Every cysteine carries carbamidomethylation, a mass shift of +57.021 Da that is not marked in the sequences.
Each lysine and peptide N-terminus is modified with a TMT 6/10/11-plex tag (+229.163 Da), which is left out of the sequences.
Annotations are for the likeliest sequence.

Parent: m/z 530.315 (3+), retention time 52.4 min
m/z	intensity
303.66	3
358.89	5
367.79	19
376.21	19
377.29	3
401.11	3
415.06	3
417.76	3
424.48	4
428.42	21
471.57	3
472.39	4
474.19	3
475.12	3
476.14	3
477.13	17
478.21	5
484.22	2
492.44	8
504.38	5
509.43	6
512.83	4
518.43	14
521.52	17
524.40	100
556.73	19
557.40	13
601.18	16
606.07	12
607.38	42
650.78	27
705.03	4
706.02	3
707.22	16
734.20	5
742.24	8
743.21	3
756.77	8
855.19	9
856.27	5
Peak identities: 376.21 is y1 +K, 477.13 is y2 +T, 606.07 is y3 +E, 303.66 is y3^2+, 734.20 is y4 +Q, 367.79 is y4^2+, 509.43 is y7^2+ +GLI, 742.24 is b5, 855.19 is b6 +I, 428.42 is b6^2+, 492.44 is b7^2+ +Q, 556.73 is b8^2+ +E, 607.38 is b9^2+ +T, 601.18 is a4, 524.40 is p-H2O^3+, 377.29 is y1 isotope, 478.21 is y2 isotope, 743.21 is b5 isotope, 856.27 is b6 isotope
Proposed peptides:
#1 QVDGLIQETK | 99%
Mods: only the fixed ones
Chemical formula: C64[13C]8H123N15[15N]2O22
Calculated monoisotopic mass: 1587.9238 Da
Share of listed intensity explained: 69%
Bonds covered: 6 of 9
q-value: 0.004
Observed mass: 1587.923 Da

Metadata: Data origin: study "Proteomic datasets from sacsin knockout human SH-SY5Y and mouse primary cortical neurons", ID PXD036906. Sample: Mus musculus. The proteins were cleaved with trypsin. Spectra were acquired by CID fragmentation. MS2 resolution: low (0.5 m/z tolerance).